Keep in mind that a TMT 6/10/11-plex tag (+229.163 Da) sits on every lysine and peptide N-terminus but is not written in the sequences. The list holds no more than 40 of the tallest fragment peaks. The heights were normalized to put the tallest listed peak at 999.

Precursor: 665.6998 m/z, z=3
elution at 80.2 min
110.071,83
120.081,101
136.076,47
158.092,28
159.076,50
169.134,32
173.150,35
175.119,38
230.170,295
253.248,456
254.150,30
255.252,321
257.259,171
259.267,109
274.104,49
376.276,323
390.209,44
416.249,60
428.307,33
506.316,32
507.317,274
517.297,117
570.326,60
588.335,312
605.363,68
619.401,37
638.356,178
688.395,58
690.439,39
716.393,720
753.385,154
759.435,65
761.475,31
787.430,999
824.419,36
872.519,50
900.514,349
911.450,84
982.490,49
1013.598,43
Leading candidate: WTAQALLASADMMK - confident, 99%
Elemental formula: C83[13C]8H149N19[15N]2O24S2 | Precursor error: +2.0 ppm | Matched intensity: 71% | Cleavages seen: 13 of 13 | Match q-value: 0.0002 | Taxon: Pisum sativum | Precursor neutral mass: 1994.078 Da | Residues whose order the peaks leave open: none
Fragment assignments:
110.071,83 <?>
120.081,101 <?>
136.076,47 <?>
158.092,28 <?>
159.076,50 <internal AS>
169.134,32 <?>
173.150,35 <?>
175.119,38 <?>
230.170,295 <tag ion>
253.248,456 <?>
254.150,30 <?>
255.252,321 <?>
257.259,171 <?>
259.267,109 <?>
274.104,49 <internal SAD>
376.276,323 <y1>
390.209,44 <?>
416.249,60 <b1>
428.307,33 <?>
506.316,32 <?>
507.317,274 <y2>
517.297,117 <b2>
570.326,60 <b3-H2O>
588.335,312 <b3>
605.363,68 <?>
619.401,37 <?>
638.356,178 <y3>
688.395,58 <a4>
690.439,39 <?>
716.393,720 <b4>
753.385,154 <y4>
759.435,65 <a5>
761.475,31 <?>
787.430,999 <b5>
824.419,36 <y5>
872.519,50 <a6>
900.514,349 <b6>
911.450,84 <y6>
982.490,49 <y7>
1013.598,43 <b7>

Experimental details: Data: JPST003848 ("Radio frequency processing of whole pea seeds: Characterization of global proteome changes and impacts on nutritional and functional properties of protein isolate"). In terms of species, the sample is from Lathyrus oleraceus subsp. oleraceus. Sample conditions: material: seed protein isolate. The protein sample was treated with trypsin for digestion. The instrument in this experiment was Q Exactive.